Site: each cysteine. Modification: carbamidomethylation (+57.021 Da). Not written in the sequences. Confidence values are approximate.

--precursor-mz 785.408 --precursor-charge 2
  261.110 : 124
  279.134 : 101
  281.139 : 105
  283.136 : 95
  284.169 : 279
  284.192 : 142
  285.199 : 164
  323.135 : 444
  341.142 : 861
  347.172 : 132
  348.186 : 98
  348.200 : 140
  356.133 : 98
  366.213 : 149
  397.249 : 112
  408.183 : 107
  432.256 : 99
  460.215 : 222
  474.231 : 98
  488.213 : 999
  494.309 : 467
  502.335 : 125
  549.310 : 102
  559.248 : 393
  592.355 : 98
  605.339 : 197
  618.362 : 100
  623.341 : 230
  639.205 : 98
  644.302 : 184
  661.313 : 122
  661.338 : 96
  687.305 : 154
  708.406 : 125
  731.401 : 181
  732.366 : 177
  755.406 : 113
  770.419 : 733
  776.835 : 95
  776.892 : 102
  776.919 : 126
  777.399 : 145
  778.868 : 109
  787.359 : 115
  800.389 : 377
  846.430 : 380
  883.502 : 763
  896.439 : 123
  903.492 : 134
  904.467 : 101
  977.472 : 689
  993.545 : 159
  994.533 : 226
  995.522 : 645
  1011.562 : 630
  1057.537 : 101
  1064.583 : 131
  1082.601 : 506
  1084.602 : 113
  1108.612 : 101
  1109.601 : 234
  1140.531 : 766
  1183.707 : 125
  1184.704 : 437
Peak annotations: 284.169 (y2), 323.135 (b3-H2O), 341.142 (b3), 347.172 (internal QFA), 348.200 (internal PLH), 397.249 (y3), 460.215 (a4), 488.213 (b4), 494.309 (y4), 559.248 (b5), 605.339 (y5-H2O), 623.341 (y5), 687.305 (b6), 770.419 (y6), 776.892 (parent-NH3++), 777.399 (parent-NH3++ iso1), 800.389 (b7), 883.502 (y7), 993.545 (y8-H2O), 994.533 (y8-NH3), 1011.562 (y8), 1064.583 (y9-H2O), 1082.601 (y9)
Proposed sequence: (pyro)-ETQFAQIFEPLHK - more likely than not
Observed mass: 1568.801 Da

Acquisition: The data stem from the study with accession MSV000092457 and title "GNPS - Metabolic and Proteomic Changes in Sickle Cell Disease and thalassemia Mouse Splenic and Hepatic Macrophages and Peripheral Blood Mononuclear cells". Origin (species): Mus musculus. Sample details: material: spleen macrophages; health: beta-thalassemia; genotype: Hbbth3/+ (heterozygous beta1/beta2 globin deletion). Peptides were generated by digestion with trypsin. Spectra from timsTOF Pro 2.